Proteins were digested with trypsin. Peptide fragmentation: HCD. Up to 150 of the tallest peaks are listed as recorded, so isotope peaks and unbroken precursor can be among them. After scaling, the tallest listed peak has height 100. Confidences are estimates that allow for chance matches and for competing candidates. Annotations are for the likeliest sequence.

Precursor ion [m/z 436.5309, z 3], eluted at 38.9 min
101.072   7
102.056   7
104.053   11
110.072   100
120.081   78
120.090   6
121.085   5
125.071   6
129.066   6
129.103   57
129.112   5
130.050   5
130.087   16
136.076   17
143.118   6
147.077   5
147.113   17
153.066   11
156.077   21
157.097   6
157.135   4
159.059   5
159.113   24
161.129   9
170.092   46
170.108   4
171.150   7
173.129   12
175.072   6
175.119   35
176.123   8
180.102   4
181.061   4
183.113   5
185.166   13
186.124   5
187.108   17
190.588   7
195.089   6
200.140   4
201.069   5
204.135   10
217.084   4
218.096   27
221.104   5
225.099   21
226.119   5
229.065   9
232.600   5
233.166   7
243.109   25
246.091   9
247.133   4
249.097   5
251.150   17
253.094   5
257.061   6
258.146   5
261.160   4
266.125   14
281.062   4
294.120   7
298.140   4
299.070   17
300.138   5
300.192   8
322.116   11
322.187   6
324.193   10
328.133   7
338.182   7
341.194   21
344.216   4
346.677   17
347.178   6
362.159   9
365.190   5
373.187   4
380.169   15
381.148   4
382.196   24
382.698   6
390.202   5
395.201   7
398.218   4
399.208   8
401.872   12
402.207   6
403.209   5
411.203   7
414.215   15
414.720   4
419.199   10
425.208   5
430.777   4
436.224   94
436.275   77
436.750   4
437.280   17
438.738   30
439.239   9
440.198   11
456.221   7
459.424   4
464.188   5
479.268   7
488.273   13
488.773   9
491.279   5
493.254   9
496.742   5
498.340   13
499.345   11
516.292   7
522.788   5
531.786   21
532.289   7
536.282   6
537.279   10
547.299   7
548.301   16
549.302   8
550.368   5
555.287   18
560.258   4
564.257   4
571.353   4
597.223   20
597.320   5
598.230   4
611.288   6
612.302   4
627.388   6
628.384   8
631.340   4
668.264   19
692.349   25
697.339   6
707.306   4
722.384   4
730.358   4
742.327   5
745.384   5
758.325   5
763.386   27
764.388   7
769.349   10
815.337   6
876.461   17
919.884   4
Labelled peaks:
156.077  y1
243.109  y2
380.169  y3
190.588  y3^2
493.254  y4
247.133  y4^2
266.125  b2
381.148  b3
597.223  b5
668.264  b6
815.337  b7
225.099  y2-18
362.159  y3-18
249.097  b2-17
464.188  b4-18
232.600  b4-18^2
338.182  int. LHS
398.218  int. FLH
101.072  imm Q
110.072  imm H
120.081  imm F
121.085  imm F+i
598.230  b5+i
Peptide: HQDTDAFLHSH (prob. 99%)
Modified residues: none
Monoisotopic mass: 1306.5691 Da
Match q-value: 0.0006
Neutral mass: 1306.571 Da
Peptide ends: one end was not made by the enzyme
Stretches of unproven order: H1-Q2, T4-D5